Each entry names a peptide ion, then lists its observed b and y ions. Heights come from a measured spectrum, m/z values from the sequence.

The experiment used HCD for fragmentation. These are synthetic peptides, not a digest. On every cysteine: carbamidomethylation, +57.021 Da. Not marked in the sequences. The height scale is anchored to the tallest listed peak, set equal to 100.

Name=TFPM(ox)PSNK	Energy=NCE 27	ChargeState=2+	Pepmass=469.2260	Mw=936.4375
689.329; 78 <y6>
592.276; 3 <y5>
445.241; 30 <y4>
418.702; 4 <y7++>
345.168; 100 <y6++>
249.123; 17 <b2>
147.113; 1 <y1>

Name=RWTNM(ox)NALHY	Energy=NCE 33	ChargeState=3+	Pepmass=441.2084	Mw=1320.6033
819.357; 4 <b6>
705.314; 12 <b5>
617.304; 21 <y5>
583.258; 17 <y9++>
558.278; 100 <b4>
503.261; 24 <y4>
444.235; 30 <b3>
432.224; 33 <y3>
382.673; 12 <y6++>
353.160; 9 <b5++>
343.188; 21 <b2>
319.140; 99 <y2>
279.643; 5 <b4++>
182.081; 46 <y1>

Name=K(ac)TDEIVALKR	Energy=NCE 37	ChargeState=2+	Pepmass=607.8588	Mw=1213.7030
1044.605; 74 <y9>
943.557; 94 <y8>
828.530; 41 <y7>
699.488; 46 <y6>
586.404; 87 <y5>
516.230; 27 <b4>
487.335; 54 <y4>
416.298; 10 <y3>
387.187; 28 <b3>
303.214; 25 <y2>
272.160; 48 <b2>
175.119; 100 <y1>

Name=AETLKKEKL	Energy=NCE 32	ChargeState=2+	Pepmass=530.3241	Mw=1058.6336
988.604; 5 <y8>
928.546; 4 <b8>
859.561; 67 <y7>
800.451; 24 <b7>
758.513; 33 <y6>
671.409; 10 <b6>
645.429; 48 <y5>
543.314; 4 <b5>
517.334; 34 <y4>
494.806; 24 <y8++>
464.777; 100 <b8++>
430.284; 85 <y7++>
415.219; 5 <b4>
389.239; 6 <y3>
379.760; 5 <y6++>
323.218; 2 <y5++>
302.135; 38 <b3>
260.197; 22 <y2>
201.087; 69 <b2>
132.102; 6 <y1>

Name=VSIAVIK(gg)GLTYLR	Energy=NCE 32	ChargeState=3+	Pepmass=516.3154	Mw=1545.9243
1247.747; 4 <y10>
1176.710; 6 <y9>
1077.641; 23 <y8>
964.557; 42 <y7>
724.435; 8 <y12++>
722.420; 100 <y6>
680.919; 3 <y11++>
665.398; 13 <y5>
624.377; 13 <y10++>
588.859; 13 <y9++>
552.314; 41 <y4>
539.324; 39 <y8++>
482.782; 28 <y7++>
470.297; 5 <b5>
451.266; 16 <y3>
371.229; 24 <b4>
300.192; 4 <b3>
288.203; 7 <y2>
187.108; 20 <b2>
175.119; 8 <y1>

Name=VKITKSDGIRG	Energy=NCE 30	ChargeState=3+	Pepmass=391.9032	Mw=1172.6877
946.532; 8 <y9>
833.448; 50 <y8>
732.400; 40 <y7>
604.305; 100 <y6>
537.817; 68 <y10++>
517.273; 30 <y5>
473.769; 79 <y9++>
442.302; 1 <b4>
417.227; 75 <y8++>
402.246; 62 <y4>
366.704; 48 <y7++>
345.224; 3 <y3>
341.255; 7 <b3>
232.140; 3 <y2>
228.171; 11 <b2>

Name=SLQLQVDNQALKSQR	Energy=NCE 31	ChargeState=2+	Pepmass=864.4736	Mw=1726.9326
1527.824; 3 <y13>
1399.765; 26 <y12>
1286.681; 45 <y11>
1210.643; 2 <b11>
1158.623; 59 <y10>
1097.559; 3 <b10>
1059.554; 67 <y9>
1026.521; 3 <b9>
944.527; 44 <y8>
898.463; 1 <b8>
830.484; 12 <y7>
820.958; 4 <y14++>
784.420; 3 <b7>
764.416; 23 <y13++>
702.426; 22 <y6>
700.386; 28 <y12++>
669.393; 11 <b6>
643.844; 15 <y11++>
631.389; 20 <y5>
579.815; 5 <y10++>
570.325; 15 <b5>
530.281; 3 <y9++>
518.305; 35 <y4>
472.767; 4 <y8++>
442.266; 35 <b4>
390.210; 59 <y3>
329.182; 100 <b3>
303.178; 10 <y2>
201.123; 35 <b2>
175.119; 16 <y1>

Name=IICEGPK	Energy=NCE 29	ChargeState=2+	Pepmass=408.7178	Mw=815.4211
703.344; 72 <y6>
590.260; 100 <y5>
430.230; 8 <y4>
387.206; 1 <b3>
352.176; 2 <y6++>
301.187; 30 <y3>
244.166; 14 <y2>
227.175; 6 <b2>
147.113; 14 <y1>